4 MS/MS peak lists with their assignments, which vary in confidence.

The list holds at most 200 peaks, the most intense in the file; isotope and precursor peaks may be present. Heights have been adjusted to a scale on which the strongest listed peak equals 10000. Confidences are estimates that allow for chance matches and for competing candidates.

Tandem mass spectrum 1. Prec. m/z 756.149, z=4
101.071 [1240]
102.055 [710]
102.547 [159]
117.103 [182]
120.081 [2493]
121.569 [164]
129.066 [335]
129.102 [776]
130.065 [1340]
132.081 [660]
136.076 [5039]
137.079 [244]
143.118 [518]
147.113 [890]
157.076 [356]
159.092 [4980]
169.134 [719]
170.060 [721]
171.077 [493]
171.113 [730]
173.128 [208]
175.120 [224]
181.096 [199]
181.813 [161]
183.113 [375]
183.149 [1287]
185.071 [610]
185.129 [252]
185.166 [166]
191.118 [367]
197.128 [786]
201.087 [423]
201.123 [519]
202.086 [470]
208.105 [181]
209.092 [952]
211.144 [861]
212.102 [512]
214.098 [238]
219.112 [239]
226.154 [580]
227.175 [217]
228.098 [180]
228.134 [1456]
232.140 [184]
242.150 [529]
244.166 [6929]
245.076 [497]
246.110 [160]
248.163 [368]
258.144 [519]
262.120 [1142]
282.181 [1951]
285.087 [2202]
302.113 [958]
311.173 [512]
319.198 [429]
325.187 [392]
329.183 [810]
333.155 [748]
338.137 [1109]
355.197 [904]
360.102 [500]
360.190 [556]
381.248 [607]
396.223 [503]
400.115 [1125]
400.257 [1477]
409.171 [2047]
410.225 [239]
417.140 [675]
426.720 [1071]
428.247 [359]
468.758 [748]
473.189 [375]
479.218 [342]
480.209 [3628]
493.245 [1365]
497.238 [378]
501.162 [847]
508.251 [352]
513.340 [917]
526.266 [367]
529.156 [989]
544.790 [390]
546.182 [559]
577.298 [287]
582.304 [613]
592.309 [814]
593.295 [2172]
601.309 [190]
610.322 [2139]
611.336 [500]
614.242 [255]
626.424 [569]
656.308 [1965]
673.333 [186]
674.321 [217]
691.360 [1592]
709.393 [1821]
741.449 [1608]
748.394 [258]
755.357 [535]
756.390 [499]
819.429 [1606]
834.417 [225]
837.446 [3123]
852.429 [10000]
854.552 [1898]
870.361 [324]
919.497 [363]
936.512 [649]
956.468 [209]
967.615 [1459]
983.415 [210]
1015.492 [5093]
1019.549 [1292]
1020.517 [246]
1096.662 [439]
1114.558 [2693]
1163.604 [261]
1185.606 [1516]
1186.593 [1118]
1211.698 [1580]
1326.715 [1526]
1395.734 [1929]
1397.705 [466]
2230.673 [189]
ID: QPEAAIVQVTSGLAFNPLAVYPVYC[+71.0371]ATK, probability 90%
Protein: Uncharacterized oxidoreductase DltE (dltE, P39577) | Protein positions: 129-156 | Measured neutral mass: 3020.567 Da
Marked peaks: 101.071 a1+, 102.055 imm. E, 120.081 imm. F, 129.102 y1-H2O+, 136.076 imm. Y, 137.079 imm. Y isotope, 143.118 int GL-CO, 147.113 y1+, 169.134 int PV-CO, 171.113 int GL, 173.128 int VT-CO, 183.113 int VT-H2O, 183.149 int PL-CO, 185.129 int AI, 191.118 int AF-CO, 197.128 int PV, 201.087 int EA, 201.123 int VT, 208.105 b2-H2O+, 209.092 b2-NH3+, 211.144 int PL, 212.102 int NP, 219.112 int AF, 228.098 int TSG-H2O, 228.134 int VQ, 242.150 int GLA, 246.110 int TSG, 248.163 y2+, 258.144 int SGL, 262.120 int FN, 282.181 int PLA, 311.173 int QVT-H2O, 319.198 y3+, 325.187 int NPL, 329.183 int QVT, 333.155 int AFN, 338.137 b3-NH3+, 360.190 int VYP, 381.248 int PLAV, 396.223 int NPLA, 409.171 b4-NH3+, 426.720 y7++, 479.218 b5-H2O+, 480.209 b5-NH3+, 493.245 y4+, 497.238 b5+, 508.251 y8++, 592.309 b6-H2O+, 593.295 y10++, 610.322 b6+, 656.308 y5+, 709.393 b7+, 819.429 b8-H2O+, 834.417 y7-H2O+, 837.446 b8+, 852.429 y7+, 919.497 b9-NH3+, 936.512 b9+, 1015.492 y8+, 1019.549 b10-H2O+, 1114.558 y9+, 1163.604 b12-H2O+, 1185.606 y10+, 1395.734 y12+

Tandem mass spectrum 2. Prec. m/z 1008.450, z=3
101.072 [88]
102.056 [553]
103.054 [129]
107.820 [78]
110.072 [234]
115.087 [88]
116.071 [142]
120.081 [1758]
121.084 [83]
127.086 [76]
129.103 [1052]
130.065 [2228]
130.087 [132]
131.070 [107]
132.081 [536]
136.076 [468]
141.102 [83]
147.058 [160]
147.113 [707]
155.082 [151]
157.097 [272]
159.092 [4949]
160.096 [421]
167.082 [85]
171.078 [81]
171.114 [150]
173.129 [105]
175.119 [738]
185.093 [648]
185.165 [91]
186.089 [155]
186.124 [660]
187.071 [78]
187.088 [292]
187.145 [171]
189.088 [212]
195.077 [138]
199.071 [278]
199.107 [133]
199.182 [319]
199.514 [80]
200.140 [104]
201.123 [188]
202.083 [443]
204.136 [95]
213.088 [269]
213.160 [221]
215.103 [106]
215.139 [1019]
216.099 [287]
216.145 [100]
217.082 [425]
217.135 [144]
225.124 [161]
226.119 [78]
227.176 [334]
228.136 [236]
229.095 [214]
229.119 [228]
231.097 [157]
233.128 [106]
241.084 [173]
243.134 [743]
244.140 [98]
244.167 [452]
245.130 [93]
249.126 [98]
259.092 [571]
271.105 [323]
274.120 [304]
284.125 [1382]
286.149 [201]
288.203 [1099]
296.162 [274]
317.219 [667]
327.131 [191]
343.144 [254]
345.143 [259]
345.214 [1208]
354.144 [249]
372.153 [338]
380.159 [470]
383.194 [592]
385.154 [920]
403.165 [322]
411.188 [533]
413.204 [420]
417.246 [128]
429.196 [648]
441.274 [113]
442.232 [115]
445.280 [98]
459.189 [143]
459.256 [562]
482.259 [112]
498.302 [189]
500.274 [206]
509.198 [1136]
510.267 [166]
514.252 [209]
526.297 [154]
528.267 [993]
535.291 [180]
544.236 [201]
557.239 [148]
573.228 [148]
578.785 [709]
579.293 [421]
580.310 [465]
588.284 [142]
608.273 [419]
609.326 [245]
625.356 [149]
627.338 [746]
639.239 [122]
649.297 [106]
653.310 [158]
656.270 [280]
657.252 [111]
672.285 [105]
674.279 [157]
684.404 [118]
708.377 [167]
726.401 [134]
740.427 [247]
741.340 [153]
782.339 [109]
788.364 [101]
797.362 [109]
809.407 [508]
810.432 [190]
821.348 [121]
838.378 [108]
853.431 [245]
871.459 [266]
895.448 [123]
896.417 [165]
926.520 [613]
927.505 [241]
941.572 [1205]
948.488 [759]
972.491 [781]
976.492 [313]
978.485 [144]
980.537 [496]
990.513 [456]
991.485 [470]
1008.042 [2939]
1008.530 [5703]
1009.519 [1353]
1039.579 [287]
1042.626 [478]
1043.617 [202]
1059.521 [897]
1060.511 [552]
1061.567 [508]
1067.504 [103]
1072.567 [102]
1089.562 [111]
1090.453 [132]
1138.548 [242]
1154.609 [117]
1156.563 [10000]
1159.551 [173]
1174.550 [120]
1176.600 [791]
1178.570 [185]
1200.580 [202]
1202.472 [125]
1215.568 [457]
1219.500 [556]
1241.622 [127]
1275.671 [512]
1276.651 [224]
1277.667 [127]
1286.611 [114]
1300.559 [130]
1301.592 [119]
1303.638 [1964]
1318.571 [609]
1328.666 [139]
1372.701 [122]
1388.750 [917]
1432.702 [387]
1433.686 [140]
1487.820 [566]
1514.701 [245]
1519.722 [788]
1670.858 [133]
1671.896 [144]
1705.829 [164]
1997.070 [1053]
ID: ETNNNTC[+71.0371]IEEVWSEFPSYTQYEIR, probability 90%
Protein: Uncharacterized ABC transporter ATP-binding protein YfmM (yfmM, O34512) | Protein positions: 398-421 | Measured neutral mass: 3022.328 Da
Marked peaks: 101.072 imm. Q, 102.056 a1+, 120.081 imm. F, 121.084 imm. F isotope, 136.076 imm. Y, 157.097 int PS-CO, 159.092 imm. W, 160.096 imm. W isotope, 167.082 int PS-H2O, 175.119 y1+, 185.093 int PS, 189.088 int SE-CO, 199.071 int SE-H2O, 201.123 int EV-CO, 213.088 b2-H2O+, 215.139 int IE-CO, 216.099 int TN, 216.145 int IE-CO isotope, 217.082 int SE, 217.135 int FP-CO, 225.124 int IE-H2O, 229.095 int NN, 229.119 int EV, 231.097 b2+, 241.084 int EE-H2O, 243.134 int IE, 245.130 int FP, 259.092 int EE, 274.120 int WS, 288.203 y2+, 327.131 b3-H2O+, 345.143 b3+, 385.154 int WSE-H2O, 403.165 int WSE, 417.246 y3+, 459.189 b4+, 573.228 b5+, 578.785 y9++, 580.310 y4+, 656.270 b6-H2O+, 657.252 b6-NH3+, 674.279 b6+, 708.377 y5+, 809.407 y6+, 972.491 y7+, 1059.521 y8+, 1090.453 b9+, 1138.548 y9-H2O+, 1156.563 y9+, 1202.472 b10-NH3+, 1219.500 b10+, 1286.611 y10-NH3+, 1300.559 b11-H2O+, 1303.638 y10+, 1318.571 b11+, 1432.702 y11+, 1519.722 y12+, 1705.829 y13+

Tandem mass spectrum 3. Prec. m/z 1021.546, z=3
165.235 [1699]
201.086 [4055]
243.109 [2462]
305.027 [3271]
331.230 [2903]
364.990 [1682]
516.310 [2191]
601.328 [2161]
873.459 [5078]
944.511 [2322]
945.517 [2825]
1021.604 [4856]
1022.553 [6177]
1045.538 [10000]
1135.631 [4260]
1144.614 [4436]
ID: VPTPNVSLVDLVAELNQEVTAEEVNAALK, probability 90%
Chemical formula: C134H224N34O47 | Bonds covered: 7 of 28 | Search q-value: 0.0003 | Protein: Glyceraldehyde-3-phosphate dehydrogenase 1 (gapA, P09124) | Protein positions: 234-262 | Measured neutral mass: 3061.616 Da
Marked peaks: 201.086 int AE, 243.109 int NQ, 331.230 y3+, 516.310 y5+, 873.459 y8+, 944.511 y9+, 1045.538 y10+, 1135.631 b11+, 1144.614 y11+

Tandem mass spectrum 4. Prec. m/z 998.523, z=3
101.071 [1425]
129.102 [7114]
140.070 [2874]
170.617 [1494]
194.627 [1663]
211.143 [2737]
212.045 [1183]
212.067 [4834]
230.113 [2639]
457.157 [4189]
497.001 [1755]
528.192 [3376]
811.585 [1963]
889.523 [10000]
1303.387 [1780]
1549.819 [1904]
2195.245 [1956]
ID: QTEDAIVYSVKPLTDAEMLPLSQVFAK, probability 60%
Measured neutral mass: 2992.547 Da
Marked peaks: 101.071 a1+, 129.102 y1-H2O+, 211.143 int PL, 230.113 b2+, 457.157 b4-NH3+, 528.192 b5-NH3+, 889.523 y8+, 1549.819 y14+

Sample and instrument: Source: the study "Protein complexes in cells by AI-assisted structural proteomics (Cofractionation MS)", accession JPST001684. Species sampled: Bacillus subtilis subsp. subtilis str. 168. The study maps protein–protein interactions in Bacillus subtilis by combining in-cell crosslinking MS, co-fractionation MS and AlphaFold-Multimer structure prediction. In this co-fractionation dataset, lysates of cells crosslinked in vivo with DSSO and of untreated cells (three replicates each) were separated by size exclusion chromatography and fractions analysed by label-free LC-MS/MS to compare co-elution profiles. Conditions of this sample: strain: 168. The proteins were cleaved with trypsin. The instrument was Q Exactive.